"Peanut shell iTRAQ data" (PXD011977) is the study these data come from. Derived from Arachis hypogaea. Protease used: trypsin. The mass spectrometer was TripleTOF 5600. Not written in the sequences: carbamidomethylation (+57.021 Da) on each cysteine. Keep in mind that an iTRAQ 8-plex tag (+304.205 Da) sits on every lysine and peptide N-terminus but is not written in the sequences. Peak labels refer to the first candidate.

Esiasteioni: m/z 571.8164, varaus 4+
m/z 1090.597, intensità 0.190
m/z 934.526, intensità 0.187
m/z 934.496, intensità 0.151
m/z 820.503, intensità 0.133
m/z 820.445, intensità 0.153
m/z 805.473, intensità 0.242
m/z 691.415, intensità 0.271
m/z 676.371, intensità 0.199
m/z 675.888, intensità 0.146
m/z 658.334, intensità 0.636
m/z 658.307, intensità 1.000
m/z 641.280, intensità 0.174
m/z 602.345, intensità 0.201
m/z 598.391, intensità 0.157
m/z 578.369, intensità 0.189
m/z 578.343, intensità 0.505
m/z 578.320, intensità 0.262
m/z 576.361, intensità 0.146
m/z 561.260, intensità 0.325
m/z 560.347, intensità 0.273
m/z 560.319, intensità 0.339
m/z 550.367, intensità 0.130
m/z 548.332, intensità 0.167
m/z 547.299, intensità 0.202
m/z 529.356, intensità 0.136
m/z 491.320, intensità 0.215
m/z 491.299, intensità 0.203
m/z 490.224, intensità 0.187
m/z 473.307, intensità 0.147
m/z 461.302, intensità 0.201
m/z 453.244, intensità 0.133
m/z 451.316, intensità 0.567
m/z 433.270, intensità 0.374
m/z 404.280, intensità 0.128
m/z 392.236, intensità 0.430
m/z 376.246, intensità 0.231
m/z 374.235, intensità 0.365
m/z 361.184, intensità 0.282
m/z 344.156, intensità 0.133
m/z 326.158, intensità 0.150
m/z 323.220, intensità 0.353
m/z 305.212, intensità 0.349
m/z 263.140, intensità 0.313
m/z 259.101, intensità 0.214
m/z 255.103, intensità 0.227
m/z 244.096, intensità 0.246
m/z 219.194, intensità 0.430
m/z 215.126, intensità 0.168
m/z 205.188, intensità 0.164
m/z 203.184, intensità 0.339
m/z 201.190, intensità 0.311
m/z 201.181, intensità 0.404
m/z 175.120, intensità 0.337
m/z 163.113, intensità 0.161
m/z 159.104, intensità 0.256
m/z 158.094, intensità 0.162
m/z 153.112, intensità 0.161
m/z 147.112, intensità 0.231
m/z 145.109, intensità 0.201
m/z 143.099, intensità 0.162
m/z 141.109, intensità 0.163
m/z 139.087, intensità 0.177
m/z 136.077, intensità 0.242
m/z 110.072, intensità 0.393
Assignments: {"175.120": "y1", "361.184": "y3", "490.224": "y4", "561.260": "y5", "658.307": "y6", "1090.597": "y7", "602.345": "y8++", "675.888": "y9++", "491.320": "b2", "578.343": "b3", "805.473": "b5", "934.526": "b6", "158.094": "y1-NH3", "344.156": "y3-NH3", "641.280": "y6-NH3", "473.307": "b2-H2O", "305.212": "tag ion"}
Possible sequences:
  SVSINEFLKPAEGER 99%
Modifications: only the fixed ones; Chemical formula: C87[13C]14H166N26[15N]2O31; Cleavages seen: 11 of 14